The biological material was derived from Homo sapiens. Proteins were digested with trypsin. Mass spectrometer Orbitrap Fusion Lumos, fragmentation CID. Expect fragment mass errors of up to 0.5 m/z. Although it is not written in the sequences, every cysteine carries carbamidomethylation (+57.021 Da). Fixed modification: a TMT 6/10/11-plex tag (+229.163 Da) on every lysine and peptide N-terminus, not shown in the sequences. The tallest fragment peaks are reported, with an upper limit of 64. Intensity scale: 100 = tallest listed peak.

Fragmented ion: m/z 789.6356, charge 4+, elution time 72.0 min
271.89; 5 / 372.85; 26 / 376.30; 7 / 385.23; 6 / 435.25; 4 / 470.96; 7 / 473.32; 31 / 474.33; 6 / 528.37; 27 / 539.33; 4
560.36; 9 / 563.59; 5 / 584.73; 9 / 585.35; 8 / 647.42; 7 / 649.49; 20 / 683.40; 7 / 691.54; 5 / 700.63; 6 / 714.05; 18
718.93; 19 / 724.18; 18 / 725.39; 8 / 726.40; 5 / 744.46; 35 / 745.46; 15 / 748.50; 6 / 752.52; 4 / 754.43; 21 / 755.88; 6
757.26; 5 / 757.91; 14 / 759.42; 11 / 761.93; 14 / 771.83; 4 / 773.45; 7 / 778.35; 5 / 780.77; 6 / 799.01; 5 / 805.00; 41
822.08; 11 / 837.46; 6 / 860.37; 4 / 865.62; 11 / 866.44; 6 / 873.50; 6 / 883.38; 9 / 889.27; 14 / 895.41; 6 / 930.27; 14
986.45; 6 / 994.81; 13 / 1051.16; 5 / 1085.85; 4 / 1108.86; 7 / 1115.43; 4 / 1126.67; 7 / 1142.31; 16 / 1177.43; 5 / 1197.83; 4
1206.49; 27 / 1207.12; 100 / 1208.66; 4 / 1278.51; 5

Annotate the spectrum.
y1 +K (376.30), y2 +P (473.32), y3 +S (560.36), y4 +S (647.42), y5 +P (744.46), y5++ (372.85), y6 +E (873.50), y7 +L (986.45), y10++ +EHE (691.54), y13++ +SFN (865.62), y14++ +E (930.27), y15++ +E (994.81), y16++ +L (1051.16), y19++ +EAD (1208.66), b3 +TAH (539.33), b6++ +NSE (435.25), b7++ +A (470.96), b8++ +D (528.37), b9++ +L (584.73), b10++ +E (649.49), b11++ +E (714.05), b17+++ (724.18), b18++ +L (1142.31), b18+++ (761.93), b19++ +E (1206.49), b19+++ (805.00), y12++ or b13-H2O++ (822.08), y2 iso1 (474.33), y5 iso1 (745.46)

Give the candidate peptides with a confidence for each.
TAHNSEADLEESFNEHELEPSSPK (secure)

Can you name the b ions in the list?
b3, b6, b7, b8, b9, b10, b11, b17, b18 and b19.

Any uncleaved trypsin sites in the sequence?
Count: 0.